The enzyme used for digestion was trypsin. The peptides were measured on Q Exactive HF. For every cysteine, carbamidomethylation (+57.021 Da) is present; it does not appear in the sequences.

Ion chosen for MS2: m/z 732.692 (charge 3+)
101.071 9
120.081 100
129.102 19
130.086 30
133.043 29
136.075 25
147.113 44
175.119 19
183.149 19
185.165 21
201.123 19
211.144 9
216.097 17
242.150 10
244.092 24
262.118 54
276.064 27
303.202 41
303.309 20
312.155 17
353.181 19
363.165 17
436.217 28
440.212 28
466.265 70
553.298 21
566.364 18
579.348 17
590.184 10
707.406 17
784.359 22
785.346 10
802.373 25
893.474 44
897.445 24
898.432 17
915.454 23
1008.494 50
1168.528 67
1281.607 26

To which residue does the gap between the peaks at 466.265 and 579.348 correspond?
Here the gap is 113.083, a match for leucine or isoleucine (L/I) with its residue mass of 113.084.

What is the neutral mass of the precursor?
Applying (m/z − 1.00728) × 3 yields 2195.054 Da.

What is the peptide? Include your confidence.
FNTPVDQLLCDGEQIYGVK (prob. 99%)

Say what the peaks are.
mz,ion
101.071,immonium Q
120.081,immonium F
129.102,y1-H2O
130.086,y1-NH3
133.043,immonium C(cam)
136.075,immonium Y
147.113,y1
216.097,int NT
242.150,int QL
244.092,int DQ
262.118,b2
276.064,int CD
303.202,y3
312.155,int PVD
363.165,b3
440.212,int PVDQ
466.265,y4
553.298,int PVDQL
579.348,y5
707.406,y6
784.359,b7-H2O
785.346,b7-NH3
802.373,b7
893.474,y8
897.445,b8-H2O
898.432,b8-NH3
915.454,b8
1008.494,y9
1168.528,y10
1281.607,y11

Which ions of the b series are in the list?
b2, b3, b7 and b8.

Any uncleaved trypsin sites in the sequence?
None were missed.